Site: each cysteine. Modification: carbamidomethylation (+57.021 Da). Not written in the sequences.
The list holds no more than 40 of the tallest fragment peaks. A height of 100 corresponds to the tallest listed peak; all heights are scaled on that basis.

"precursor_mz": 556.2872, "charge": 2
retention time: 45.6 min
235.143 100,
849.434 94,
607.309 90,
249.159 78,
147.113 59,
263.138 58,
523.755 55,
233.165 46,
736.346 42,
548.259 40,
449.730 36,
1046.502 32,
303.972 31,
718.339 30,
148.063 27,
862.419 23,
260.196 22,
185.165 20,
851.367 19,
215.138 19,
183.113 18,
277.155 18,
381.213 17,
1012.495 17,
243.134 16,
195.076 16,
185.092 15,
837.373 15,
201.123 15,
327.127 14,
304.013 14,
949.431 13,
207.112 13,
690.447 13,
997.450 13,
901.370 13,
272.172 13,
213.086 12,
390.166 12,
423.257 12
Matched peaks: y1 at 147.113, y3 at 381.213, y5 at 607.309, y6 at 736.346, y7 at 849.434, y8 at 1012.495, b2 at 263.138, y2-NH3 at 201.123, y6-H2O at 718.339, a2 at 235.143, int(LE-CO) at 215.138, int(LE) at 243.134, int(YL-CO) at 249.159, int(YL) at 277.155, int(PEY) at 390.166
What it could be:
* VYLEPEYAK [secure, 99%]
Modifications: none
Molecular formula: C53H78N10O16
Monoisotopic mass: 1110.5597 Da
Mass error: +0.1 ppm
Explained intensity: 55%
Bond coverage: 6 of 8
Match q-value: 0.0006
Precursor neutral mass: 1110.560 Da
Residues the ladder does not order: P5-E6, Y7-A8

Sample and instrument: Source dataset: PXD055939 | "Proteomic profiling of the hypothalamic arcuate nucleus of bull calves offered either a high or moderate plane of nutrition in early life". The sample is from Bos taurus. Sample conditions: material: hypothalamic arcuate nucleus. Cleavage enzyme: trypsin. Acquisition: HCD on Q Exactive HF.